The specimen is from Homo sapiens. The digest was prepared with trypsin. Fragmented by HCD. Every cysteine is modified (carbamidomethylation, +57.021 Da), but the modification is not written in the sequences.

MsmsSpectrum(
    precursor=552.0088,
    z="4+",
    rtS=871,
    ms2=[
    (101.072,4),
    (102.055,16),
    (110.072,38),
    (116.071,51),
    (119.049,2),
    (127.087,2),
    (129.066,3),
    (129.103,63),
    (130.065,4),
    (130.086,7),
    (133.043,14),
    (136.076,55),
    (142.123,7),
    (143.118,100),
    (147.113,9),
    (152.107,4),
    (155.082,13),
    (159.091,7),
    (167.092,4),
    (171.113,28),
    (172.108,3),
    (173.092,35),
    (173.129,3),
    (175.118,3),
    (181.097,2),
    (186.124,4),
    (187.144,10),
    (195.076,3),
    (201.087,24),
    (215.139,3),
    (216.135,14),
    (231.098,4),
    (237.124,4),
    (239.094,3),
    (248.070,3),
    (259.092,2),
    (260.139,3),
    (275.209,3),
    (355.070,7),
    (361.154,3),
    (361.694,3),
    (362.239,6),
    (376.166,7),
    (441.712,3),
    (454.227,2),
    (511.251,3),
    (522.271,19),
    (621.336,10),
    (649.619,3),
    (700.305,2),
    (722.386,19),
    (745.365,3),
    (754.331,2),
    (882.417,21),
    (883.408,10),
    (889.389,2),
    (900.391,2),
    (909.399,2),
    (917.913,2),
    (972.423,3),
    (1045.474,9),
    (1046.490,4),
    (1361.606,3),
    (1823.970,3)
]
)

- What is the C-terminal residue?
  K (lysine).

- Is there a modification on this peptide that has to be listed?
  No.

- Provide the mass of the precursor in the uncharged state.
  2204.006 Da, i.e. (m/z − 1.00728) × 4.

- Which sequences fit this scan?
  AVAEEESKGSATYCTVCSKK (confidence 99%)

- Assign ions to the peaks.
  147.113 [y1] | 275.209 [y2] | 362.239 [y3] | 522.271 [y4] | 621.336 [y5] | 722.386 [y6] | 361.694 [y6++] | 882.417 [y7] | 441.712 [y7++] | 1045.474 [y8] | 1361.606 [y12] | 745.365 [y13++] | 917.913 [y16++] | 171.113 [b2] | 129.103 [y1-H2O] | 130.086 [y1-NH3] | 909.399 [y16-NH3++] | 883.408 [b9-H2O] | 143.118 [a2] | 155.082 [AT-H2O internal] | 173.092 [AT internal] | 186.124 [KG internal] | 201.087 [AE internal] | 216.135 [SK internal] | 231.098 [EE-CO internal] | 248.070 [CS internal] | 259.092 [EE internal] | 361.154 [CTV internal] | 376.166 [CSK internal] | 102.055 [imm E] | 133.043 [imm C(cam)] | 136.076 [imm Y]

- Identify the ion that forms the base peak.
  Peak m/z 143.118 -> a2: the first 2 residues (AV), charge 1+, minus CO.

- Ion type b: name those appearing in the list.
  b2.

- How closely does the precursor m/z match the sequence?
  The deviation from the calculated m/z of 552.0095 is -1.3 ppm.

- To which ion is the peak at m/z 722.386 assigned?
  Assignment for m/z 722.386: y6, i.e. the last 6 residues (TVCSKK), charge 1+.